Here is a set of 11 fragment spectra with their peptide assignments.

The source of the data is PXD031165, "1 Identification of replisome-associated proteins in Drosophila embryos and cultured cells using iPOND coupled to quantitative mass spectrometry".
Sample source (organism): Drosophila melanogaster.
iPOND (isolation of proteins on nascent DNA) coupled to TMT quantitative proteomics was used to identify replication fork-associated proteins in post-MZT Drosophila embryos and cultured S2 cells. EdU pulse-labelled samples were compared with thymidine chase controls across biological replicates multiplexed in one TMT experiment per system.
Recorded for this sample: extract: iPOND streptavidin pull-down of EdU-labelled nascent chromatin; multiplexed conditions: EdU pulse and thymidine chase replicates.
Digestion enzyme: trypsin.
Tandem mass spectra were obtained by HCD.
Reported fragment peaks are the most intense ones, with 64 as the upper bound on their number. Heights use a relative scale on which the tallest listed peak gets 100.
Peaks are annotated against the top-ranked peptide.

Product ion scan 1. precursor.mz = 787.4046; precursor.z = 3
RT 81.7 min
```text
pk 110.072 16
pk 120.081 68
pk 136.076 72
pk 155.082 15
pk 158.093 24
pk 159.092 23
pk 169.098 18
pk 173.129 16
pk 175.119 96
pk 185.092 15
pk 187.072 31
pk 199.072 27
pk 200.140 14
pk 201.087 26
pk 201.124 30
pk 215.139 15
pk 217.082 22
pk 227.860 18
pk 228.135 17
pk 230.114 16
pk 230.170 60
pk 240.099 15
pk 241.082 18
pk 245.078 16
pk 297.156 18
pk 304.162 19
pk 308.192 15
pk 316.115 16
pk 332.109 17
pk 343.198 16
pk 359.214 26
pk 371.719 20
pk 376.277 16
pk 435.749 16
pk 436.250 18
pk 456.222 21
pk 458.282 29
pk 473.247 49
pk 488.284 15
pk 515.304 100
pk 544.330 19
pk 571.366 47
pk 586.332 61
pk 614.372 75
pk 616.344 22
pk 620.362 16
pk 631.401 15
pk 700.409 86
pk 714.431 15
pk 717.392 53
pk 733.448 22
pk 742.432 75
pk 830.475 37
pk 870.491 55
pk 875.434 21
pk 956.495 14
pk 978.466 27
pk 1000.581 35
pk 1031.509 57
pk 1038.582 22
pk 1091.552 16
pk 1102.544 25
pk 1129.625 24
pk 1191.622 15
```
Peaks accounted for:
mz,ion
175.119,y1
304.162,y2
488.284,y4
616.344,y5
717.392,y6
830.475,y7
1000.581,y9
1129.625,y10
359.214,b1
458.282,b2
571.366,b3
700.409,b4
1031.509,b7
1102.544,b8
158.093,y1-NH3
316.115,int. EDA
332.109,int. SED
343.198,int. LTQ
230.170,intact tag
Candidates, best first: {"(tmt)-EVLESEDAEEGLLTQLAER": "99%"}
Monoisotopic mass: 2359.1958 Da
Precursor error: -1.6 ppm
Source protein: LD24646p (pch2, Q8SX76)
Position in protein: 340-358
Species: Drosophila melanogaster
Measured neutral mass: 2359.192 Da

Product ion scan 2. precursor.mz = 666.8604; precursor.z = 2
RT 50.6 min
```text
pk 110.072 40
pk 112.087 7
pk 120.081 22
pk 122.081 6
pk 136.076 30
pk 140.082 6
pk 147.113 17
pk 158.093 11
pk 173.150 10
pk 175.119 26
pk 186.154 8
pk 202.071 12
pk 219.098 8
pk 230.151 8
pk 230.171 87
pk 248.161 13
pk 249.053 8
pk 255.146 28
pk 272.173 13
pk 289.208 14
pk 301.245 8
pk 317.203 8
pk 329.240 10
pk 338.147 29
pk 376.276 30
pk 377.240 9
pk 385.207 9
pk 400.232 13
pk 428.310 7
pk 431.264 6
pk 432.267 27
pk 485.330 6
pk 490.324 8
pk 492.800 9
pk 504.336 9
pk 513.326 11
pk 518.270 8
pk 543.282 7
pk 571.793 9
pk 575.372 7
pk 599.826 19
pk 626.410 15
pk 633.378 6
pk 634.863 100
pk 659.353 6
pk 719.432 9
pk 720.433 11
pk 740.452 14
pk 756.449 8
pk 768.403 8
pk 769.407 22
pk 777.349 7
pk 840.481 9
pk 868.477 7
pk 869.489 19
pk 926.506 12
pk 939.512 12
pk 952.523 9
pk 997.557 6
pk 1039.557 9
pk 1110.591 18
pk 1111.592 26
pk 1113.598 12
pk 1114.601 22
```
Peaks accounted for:
mz,ion
175.119,y1
272.173,y2
400.232,y3
869.489,y7
317.203,b1
158.093,y1-NH3
255.146,y2-NH3
952.523,y8-CH4SO
513.326,b3-CH4SO
626.410,b4-CH4SO
740.452,b5-CH4SO
997.557,b7-CH4SO
289.208,a1
634.863,precursor-CH4SO++
112.087,R-NH3 immonium
230.171,intact tag
Candidates, best first: {"(tmt)-SM(ox)LLNEQPR": "90%"}
Monoisotopic mass: 1331.7070 Da
Precursor error: -0.6 ppm
Source protein: 2-hydroxyacyl-CoA lyase (Hacl, Q7K3B7)
Position in protein: 397-405
Species: Drosophila melanogaster
Measured neutral mass: 1331.706 Da

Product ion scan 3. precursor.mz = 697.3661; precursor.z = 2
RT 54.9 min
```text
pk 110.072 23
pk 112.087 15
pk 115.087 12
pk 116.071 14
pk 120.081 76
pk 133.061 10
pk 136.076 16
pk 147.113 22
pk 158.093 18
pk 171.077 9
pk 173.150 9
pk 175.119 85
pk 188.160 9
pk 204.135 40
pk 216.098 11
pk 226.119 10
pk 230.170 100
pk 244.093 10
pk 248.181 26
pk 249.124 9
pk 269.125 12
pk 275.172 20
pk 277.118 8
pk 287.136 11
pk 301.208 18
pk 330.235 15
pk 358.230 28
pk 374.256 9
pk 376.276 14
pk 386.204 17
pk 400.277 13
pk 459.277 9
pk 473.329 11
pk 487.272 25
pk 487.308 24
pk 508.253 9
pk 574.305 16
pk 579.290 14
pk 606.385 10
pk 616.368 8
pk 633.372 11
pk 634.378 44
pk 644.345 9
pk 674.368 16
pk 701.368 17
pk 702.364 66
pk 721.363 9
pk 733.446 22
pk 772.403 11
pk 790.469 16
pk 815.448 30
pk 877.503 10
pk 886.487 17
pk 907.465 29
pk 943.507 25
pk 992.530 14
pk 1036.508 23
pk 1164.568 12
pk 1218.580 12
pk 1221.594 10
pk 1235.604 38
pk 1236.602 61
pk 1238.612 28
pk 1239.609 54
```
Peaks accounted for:
mz,ion
175.119,y1
508.253,y4
579.290,y5
907.465,y8
1036.508,y9
358.230,b1
487.272,b2
574.305,b3
702.364,b4
815.448,b5
886.487,b6
943.507,b7
158.093,y1-NH3
287.136,y2-NH3
674.368,y6-H2O
330.235,a1
459.277,a2
112.087,R-NH3 immonium
120.081,F immonium
230.170,intact tag
Candidates, best first: {"(tmt)-QESQIAGFER": "99%"}
Monoisotopic mass: 1392.7200 Da
Precursor error: -1.7 ppm
Source protein: Muscle-specific protein 300 kDa (Msp300, M9MRD1)
Position in protein: 11639-11648
Species: Drosophila melanogaster
Measured neutral mass: 1392.718 Da

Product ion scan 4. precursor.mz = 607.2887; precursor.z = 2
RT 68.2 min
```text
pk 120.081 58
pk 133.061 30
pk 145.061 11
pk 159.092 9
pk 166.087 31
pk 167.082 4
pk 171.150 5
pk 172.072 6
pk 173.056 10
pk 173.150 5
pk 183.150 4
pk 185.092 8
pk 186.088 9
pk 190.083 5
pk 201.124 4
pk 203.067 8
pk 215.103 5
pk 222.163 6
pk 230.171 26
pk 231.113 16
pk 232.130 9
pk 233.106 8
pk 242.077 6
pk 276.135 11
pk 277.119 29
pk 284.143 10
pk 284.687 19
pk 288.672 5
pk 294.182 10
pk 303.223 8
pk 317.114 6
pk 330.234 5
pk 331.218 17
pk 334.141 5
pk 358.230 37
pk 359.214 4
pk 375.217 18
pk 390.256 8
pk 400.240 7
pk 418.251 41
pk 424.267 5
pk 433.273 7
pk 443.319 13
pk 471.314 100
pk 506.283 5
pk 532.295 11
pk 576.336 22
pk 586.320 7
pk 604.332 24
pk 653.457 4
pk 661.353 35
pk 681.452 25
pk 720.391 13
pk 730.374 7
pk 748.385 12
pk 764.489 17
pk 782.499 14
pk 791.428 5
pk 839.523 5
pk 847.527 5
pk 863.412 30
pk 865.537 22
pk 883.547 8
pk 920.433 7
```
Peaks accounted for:
mz,ion
166.087,y1
331.218,b1
418.251,b2
604.332,b3
661.353,b4
748.385,b5
863.412,b6
920.433,b7
276.135,y2-H2O
277.119,y2-NH3
334.141,y3-NH3
400.240,b2-H2O
586.320,b3-H2O
730.374,b5-H2O
303.223,a1
390.256,a2
576.336,a3
720.391,a5
120.081,F immonium
159.092,W immonium
230.171,intact tag
Candidates, best first: {"(tmt)-TSWGSDGQF": "99%"}
Monoisotopic mass: 1212.5614 Da
Precursor error: +1.2 ppm
Source protein: Small ribosomal subunit protein uS2 (sta, P38979)
Position in protein: 262-270
Species: Drosophila melanogaster
Measured neutral mass: 1212.563 Da

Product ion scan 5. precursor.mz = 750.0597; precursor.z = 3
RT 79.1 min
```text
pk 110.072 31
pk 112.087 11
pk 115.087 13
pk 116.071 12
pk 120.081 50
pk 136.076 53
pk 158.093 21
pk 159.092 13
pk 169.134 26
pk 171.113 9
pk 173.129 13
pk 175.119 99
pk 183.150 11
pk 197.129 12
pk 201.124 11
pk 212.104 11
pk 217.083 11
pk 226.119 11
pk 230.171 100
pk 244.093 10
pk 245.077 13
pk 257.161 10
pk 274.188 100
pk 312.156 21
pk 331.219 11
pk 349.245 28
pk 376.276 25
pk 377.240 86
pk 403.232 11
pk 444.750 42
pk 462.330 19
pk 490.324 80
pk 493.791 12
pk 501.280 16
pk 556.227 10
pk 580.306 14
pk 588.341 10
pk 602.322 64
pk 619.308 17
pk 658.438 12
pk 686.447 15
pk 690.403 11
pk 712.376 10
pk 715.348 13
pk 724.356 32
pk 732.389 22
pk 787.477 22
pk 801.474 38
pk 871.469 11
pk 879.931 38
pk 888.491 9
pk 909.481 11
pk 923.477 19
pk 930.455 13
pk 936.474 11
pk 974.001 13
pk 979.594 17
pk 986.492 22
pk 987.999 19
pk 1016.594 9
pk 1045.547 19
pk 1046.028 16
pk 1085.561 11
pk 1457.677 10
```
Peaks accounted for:
mz,ion
175.119,y1
274.188,y2
403.232,y3
619.308,y5
732.389,y6
888.491,y7
444.750,y7++
602.322,y10++
724.356,y12++
879.931,y15++
936.474,y16++
377.240,b1
490.324,b2
686.447,b4
801.474,b5
1045.547,b7
923.477,b14++
987.999,b15++
158.093,y1-NH3
257.161,y2-NH3
871.469,y7-NH3
986.492,y8-NH3
1085.561,y9-NH3
349.245,a1
462.330,a2
169.134,int. PV-CO
173.129,int. TV-CO
197.129,int. PV
201.124,int. TV
217.083,int. DT
245.077,int. DE
312.156,int. PVD
556.227,int. PVDED
112.087,R-NH3 immonium
120.081,F immonium
230.171,intact tag
Candidates, best first: {"(tmt)-FLPVDEDTVDRLSEEVR": "99%"}
Monoisotopic mass: 2247.1586 Da
Precursor error: -0.6 ppm
Source protein: Carbonic anhydrase (CAHbeta, Q9VHJ5)
Position in protein: 235-251
Species: Drosophila melanogaster
Measured neutral mass: 2247.157 Da

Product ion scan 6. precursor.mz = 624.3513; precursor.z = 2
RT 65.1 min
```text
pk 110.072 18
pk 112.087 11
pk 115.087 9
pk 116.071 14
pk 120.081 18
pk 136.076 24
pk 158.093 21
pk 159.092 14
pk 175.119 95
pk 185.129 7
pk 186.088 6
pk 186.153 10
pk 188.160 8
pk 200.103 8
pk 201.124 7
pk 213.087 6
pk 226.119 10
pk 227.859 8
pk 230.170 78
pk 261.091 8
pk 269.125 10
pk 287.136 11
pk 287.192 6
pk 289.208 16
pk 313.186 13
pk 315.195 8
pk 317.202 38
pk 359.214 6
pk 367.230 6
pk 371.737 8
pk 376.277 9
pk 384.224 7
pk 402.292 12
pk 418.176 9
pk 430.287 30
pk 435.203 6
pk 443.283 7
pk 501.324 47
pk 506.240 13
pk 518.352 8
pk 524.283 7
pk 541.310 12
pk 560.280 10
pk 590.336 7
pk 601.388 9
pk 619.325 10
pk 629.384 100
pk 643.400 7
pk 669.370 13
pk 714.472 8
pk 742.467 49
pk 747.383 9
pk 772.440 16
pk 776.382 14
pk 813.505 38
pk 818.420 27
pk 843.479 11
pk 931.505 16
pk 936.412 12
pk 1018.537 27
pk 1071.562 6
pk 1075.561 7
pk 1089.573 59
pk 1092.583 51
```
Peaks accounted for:
mz,ion
175.119,y1
435.203,y3
506.240,y4
619.325,y5
747.383,y6
818.420,y7
931.505,y8
317.202,b1
430.287,b2
501.324,b3
629.384,b4
742.467,b5
813.505,b6
158.093,y1-NH3
287.136,y2-NH3
418.176,y3-NH3
289.208,a1
402.292,a2
601.388,a4
714.472,a5
185.129,int. IA
200.103,int. AQ
261.091,int. ME
313.186,int. IAQ
384.224,int. AQLA
112.087,R-NH3 immonium
230.170,intact tag
Candidates, best first: {"(tmt)-SIAQLAMER": "99%"}
Monoisotopic mass: 1246.6906 Da
Precursor error: -2.1 ppm
Source protein: Caseinolytic protease chaperone subunit, isoform C (ClpX, A0A0B4LID7)
Position in protein: 584-592
Species: Drosophila melanogaster
Measured neutral mass: 1246.688 Da

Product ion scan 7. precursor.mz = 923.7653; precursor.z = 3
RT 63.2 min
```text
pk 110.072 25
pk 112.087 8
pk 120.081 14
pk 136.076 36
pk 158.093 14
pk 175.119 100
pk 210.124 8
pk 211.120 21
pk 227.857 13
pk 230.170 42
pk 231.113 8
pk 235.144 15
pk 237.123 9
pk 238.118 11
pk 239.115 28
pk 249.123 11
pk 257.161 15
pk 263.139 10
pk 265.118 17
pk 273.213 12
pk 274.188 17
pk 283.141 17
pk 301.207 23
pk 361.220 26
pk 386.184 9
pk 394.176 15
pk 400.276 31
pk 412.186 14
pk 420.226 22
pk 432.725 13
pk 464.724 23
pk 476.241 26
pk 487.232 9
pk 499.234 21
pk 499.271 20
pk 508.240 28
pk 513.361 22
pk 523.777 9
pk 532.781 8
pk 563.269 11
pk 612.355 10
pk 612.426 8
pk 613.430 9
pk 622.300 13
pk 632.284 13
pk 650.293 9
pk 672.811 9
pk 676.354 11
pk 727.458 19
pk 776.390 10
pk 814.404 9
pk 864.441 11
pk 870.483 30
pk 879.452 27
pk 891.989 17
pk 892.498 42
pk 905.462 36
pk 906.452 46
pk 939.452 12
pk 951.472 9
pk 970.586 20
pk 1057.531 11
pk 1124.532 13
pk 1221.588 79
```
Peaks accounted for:
mz,ion
175.119,y1
776.390,y7
939.452,y8
1124.532,y10
1221.588,y11
563.269,b3
676.354,b4
464.724,b6++
508.240,b7++
158.093,y1-NH3
499.271,b3-CH4SO
612.355,b4-CH4SO
864.441,b6-CH4SO
951.472,b7-CH4SO
499.234,b7-H2O++
672.811,b10-H2O++
283.141,int. PGQ
110.072,H immonium
112.087,R-NH3 immonium
136.076,Y immonium
230.170,intact tag
Candidates, best first: {"(tmt)-M(ox)ADLHDSIM(ox)SWPGQYSTQVGER": "90%"}
Monoisotopic mass: 2768.2737 Da
Precursor error: +0.1 ppm
Measured neutral mass: 2768.274 Da

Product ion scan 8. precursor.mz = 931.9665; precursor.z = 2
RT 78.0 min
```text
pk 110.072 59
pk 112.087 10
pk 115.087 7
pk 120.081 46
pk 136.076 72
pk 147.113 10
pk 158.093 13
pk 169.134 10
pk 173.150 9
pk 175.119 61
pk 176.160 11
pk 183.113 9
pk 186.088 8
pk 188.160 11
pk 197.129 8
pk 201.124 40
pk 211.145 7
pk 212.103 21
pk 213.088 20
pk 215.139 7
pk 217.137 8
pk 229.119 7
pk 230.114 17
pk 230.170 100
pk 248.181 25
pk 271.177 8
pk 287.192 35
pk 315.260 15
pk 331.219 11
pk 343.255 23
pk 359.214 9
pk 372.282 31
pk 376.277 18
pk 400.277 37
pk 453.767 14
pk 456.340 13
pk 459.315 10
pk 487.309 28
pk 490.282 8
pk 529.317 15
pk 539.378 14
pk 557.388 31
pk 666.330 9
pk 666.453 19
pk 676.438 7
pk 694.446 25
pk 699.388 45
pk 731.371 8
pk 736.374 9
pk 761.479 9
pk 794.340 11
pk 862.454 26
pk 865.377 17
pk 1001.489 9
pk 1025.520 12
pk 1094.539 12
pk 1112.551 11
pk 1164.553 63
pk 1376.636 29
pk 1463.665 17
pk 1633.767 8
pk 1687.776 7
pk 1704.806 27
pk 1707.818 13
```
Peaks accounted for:
mz,ion
175.119,y1
490.282,y4
1001.489,y8
1164.553,y9
1376.636,y11
1463.665,y12
287.192,b1
400.277,b2
487.309,b3
699.388,b5
862.454,b6
1025.520,b7
1112.551,b8
158.093,y1-NH3
271.177,y2-NH3
1094.539,b8-H2O
372.282,a2
459.315,a3
183.113,int. IS-H2O
186.088,int. NA
201.124,int. IS
213.088,int. PD
112.087,R-NH3 immonium
120.081,F immonium
136.076,Y immonium
230.170,intact tag
Candidates, best first: {"(tmt)-GISPDYYSFNAMLR": "99%"}
Monoisotopic mass: 1861.9236 Da
Precursor error: -2.7 ppm
Source protein: RE45108p (Dmel\CG4611, Q9VRJ7)
Position in protein: 325-338
Species: Drosophila melanogaster
Measured neutral mass: 1861.918 Da

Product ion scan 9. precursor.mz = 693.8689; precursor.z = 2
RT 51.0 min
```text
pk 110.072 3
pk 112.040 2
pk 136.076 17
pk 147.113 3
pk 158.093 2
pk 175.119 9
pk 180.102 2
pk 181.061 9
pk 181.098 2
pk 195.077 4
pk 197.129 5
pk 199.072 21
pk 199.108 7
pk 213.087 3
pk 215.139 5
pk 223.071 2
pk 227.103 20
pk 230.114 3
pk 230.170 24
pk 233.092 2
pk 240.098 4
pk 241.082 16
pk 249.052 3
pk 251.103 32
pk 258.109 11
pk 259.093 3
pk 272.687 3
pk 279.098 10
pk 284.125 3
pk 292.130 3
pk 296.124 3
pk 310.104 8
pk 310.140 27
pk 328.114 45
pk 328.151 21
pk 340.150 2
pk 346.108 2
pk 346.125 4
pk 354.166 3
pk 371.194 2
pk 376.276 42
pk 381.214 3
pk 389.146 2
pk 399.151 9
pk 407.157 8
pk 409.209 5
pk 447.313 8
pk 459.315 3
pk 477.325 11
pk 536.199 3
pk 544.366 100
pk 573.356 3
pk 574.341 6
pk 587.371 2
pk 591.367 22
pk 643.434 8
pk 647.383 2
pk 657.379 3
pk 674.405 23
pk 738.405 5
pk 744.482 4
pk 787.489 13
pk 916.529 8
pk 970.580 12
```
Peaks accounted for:
mz,ion
376.276,y1
447.313,y2
544.366,y3
643.434,y4
744.482,y5
970.580,y7
259.093,b2
346.125,b3
241.082,b2-H2O
328.114,b3-H2O
399.151,b4-H2O
310.140,int. PET-H2O
328.151,int. PET
230.170,intact tag
Candidates, best first: {"(ac)-SESAPETVPAK(tmt)": "99%"}
Monoisotopic mass: 1385.7241 Da
Precursor error: -0.6 ppm
Source protein: Coiled-coil domain-containing protein 86 (Dmel\CG14210, Q9VWF8)
Position in protein: 2-12
Species: Drosophila melanogaster
Measured neutral mass: 1385.723 Da

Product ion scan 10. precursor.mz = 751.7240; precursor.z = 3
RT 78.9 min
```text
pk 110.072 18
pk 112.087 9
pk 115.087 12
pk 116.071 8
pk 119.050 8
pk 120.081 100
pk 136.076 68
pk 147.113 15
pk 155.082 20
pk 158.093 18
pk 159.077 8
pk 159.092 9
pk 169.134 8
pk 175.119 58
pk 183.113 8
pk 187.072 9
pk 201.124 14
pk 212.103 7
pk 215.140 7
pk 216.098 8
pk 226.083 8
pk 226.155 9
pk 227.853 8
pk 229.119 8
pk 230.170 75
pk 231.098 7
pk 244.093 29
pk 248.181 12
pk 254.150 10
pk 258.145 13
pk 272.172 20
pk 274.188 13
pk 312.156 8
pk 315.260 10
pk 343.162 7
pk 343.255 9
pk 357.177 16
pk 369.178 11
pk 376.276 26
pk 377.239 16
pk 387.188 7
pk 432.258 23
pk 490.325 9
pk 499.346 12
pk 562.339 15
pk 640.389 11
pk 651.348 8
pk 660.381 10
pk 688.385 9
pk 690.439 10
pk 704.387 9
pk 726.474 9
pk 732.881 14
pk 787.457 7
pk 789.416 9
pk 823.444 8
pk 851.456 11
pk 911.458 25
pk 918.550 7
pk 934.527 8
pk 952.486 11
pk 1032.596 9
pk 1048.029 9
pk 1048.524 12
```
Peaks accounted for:
mz,ion
175.119,y1
432.258,y4
789.416,y7
651.348,y11++
343.255,b1
660.381,b4
823.444,b5
952.486,b6
732.881,b10++
911.458,b13++
158.093,y1-NH3
315.260,a1
258.145,int. AVS
357.177,int. QDI
112.087,R-NH3 immonium
136.076,Y immonium
230.170,intact tag
Candidates, best first: {"(tmt)-LESTYEIRQDIEDAVSR": "90%"}
Monoisotopic mass: 2252.1487 Da
Precursor error: +0.6 ppm
Source protein: RNA helicase aquarius (salsa, Q7KSN8)
Position in protein: 490-506
Species: Drosophila melanogaster
Measured neutral mass: 2252.150 Da

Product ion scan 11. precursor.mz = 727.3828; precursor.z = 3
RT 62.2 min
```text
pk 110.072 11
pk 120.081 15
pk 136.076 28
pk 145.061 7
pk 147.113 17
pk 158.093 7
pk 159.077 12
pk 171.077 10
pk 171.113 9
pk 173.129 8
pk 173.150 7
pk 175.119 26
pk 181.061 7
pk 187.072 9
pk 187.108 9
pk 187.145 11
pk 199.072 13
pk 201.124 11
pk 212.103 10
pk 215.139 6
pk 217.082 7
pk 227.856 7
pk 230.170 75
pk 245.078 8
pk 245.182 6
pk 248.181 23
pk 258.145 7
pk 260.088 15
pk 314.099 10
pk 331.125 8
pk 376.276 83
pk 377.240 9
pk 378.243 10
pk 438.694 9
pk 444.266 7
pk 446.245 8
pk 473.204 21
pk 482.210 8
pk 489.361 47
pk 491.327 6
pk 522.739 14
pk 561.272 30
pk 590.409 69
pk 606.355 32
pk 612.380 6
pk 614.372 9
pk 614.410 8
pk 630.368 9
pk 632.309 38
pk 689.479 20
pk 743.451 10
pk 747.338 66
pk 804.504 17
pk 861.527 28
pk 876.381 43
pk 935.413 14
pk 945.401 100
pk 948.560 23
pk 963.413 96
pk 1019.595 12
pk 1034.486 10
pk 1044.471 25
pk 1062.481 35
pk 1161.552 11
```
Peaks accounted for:
mz,ion
376.276,y1
489.361,y2
245.182,y2++
590.409,y3
689.479,y4
804.504,y5
861.527,y6
948.560,y7
1019.595,y8
446.245,b2
561.272,b3
632.309,b4
747.338,b5
876.381,b6
963.413,b7
1062.481,b8
1161.552,b9
945.401,b7-H2O
1044.471,b8-H2O
935.413,a7
1034.486,a8
145.061,int. SG
159.077,int. AS
171.113,int. VA
173.129,int. VT-CO
187.072,int. DA
187.108,int. SV
187.145,int. TI-CO
199.072,int. ES-H2O
201.124,int. VT
215.139,int. TI
217.082,int. ES
245.078,int. ED
258.145,int. VAS
260.088,int. SGD
331.125,int. ASGD
230.170,intact tag
Candidates, best first: {"(tmt)-SEDADESVVASGDVTIK(tmt)": "99%"}
Monoisotopic mass: 2179.1262 Da
Precursor error: +0.2 ppm
Source protein: H/ACA ribonucleoprotein complex subunit 2 (NHP2, Q9V3U2)
Position in protein: 9-25
Species: Drosophila melanogaster
Measured neutral mass: 2179.127 Da